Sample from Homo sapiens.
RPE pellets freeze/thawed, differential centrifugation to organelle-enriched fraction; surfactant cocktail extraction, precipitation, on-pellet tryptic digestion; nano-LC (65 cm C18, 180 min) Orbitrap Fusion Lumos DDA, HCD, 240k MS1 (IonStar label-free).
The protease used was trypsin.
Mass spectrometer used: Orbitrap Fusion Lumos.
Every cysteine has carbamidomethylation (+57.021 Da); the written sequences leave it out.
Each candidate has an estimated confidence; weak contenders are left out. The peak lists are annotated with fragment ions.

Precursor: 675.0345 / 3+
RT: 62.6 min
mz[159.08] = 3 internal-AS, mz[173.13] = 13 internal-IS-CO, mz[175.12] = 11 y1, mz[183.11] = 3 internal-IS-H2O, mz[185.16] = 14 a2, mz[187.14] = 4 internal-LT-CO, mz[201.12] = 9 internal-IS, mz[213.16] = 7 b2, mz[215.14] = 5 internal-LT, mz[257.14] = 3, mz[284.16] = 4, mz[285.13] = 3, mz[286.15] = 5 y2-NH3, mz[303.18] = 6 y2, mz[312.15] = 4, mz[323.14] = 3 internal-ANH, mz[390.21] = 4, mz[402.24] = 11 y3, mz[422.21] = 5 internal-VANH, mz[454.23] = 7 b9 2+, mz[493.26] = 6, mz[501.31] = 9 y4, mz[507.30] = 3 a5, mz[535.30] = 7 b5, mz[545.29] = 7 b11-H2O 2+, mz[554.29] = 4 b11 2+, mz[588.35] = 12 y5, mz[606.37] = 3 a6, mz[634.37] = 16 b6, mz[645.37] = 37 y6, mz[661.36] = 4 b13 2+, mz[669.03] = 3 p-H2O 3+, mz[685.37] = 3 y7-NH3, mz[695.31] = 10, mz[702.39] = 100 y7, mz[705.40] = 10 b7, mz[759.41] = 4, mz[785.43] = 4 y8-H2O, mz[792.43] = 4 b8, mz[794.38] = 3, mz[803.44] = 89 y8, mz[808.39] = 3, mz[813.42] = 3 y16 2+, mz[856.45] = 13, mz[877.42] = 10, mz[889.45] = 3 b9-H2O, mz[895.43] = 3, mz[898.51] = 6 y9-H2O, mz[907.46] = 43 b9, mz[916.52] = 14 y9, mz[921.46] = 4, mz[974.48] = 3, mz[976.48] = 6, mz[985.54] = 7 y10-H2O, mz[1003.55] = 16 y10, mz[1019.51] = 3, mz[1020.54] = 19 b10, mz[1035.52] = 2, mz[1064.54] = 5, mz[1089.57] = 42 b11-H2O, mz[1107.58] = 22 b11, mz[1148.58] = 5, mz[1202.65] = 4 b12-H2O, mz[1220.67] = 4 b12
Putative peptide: LVANHVASDISLTGGSVVQR - 99%
Precursor error: -2.0 ppm
Explained intensity: 86%
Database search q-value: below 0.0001
Source protein: Protein sel-1 homolog 1 (SEL1L, Q9UBV2)
Taxon: Homo sapiens
Neutral mass: 2022.082 Da
Order taken from the database: L1-V2, A3-N4